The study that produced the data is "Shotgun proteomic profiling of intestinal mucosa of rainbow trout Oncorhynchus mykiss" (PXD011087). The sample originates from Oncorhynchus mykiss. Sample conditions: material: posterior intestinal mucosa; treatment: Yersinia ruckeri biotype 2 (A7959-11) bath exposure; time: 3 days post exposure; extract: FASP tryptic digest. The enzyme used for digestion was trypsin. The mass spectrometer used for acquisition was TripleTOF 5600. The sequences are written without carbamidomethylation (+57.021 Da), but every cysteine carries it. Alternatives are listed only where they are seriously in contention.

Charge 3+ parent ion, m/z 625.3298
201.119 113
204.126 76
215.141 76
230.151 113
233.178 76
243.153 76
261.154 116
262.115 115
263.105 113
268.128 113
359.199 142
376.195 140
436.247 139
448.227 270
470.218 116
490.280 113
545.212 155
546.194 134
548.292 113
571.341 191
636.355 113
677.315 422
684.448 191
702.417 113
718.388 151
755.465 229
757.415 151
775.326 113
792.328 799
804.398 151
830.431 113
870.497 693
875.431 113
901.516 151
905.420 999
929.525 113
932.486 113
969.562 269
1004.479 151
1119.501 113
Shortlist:
- TKEIVLADVIDNDSWR [high, 99%]
Mods: none; Share of listed intensity explained: 51%; Backbone bonds with an ion: 8 of 15; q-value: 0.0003; Stretches of unproven order: T1-K2, I4-V5, L6-A7, D11-D13, S14-R16
Assigned peaks: [(230.151, "b2"), (359.199, "b3"), (448.227, "y3"), (571.341, "b5"), (755.465, "b7"), (792.328, "y6"), (870.497, "b8"), (905.420, "y7"), (969.562, "b9"), (1004.479, "y8"), (1119.501, "y9")]